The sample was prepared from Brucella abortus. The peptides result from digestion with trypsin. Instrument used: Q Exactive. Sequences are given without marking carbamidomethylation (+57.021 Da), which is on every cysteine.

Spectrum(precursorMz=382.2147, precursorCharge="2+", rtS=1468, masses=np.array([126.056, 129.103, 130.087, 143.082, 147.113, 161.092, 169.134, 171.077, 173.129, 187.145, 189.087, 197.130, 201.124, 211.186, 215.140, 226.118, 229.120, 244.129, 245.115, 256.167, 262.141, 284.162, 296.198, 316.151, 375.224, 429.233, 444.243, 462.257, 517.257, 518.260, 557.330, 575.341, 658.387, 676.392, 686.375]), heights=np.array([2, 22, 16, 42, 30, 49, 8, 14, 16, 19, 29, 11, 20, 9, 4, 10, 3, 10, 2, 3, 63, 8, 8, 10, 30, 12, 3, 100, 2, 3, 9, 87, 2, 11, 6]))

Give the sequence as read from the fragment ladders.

Precursor (2+) at m/z 382.2147: neutral mass 762.415 Da.

Here is the y series, read from the C-terminus and starting from water plus a proton (19.018):
y1 147.113: +128.095 = K
y2 262.141: +115.028 = D
y3 375.224: +113.083 = L/I
y4 462.257: +87.033 = S
y5 575.341: +113.084 = L/I
y6 676.392: +101.051 = T
Whole peptide (MH+) minus the last y ion: 87.03 = S

Spectrum assigned to STLSLDK (calc. 762.412 Da). Note that the steps do not separate L from I.

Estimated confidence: firm, 99%
Peak identities:
147.113 y1
262.141 y2
375.224 y3
462.257 y4
575.341 y5
676.392 y6
189.087 b2
129.103 y1-H2O
130.087 y1-NH3
244.129 y2-H2O
245.115 y2-NH3
444.243 y4-H2O
557.330 y5-H2O
171.077 b2-H2O
284.162 b3-H2O
161.092 a2
173.129 internal-LS-CO
187.145 internal-TL-CO
197.130 internal-TL-H2O
201.124 internal-LS
215.140 internal-TL
229.120 internal-LD
316.151 internal-SLD
429.233 internal-LSLD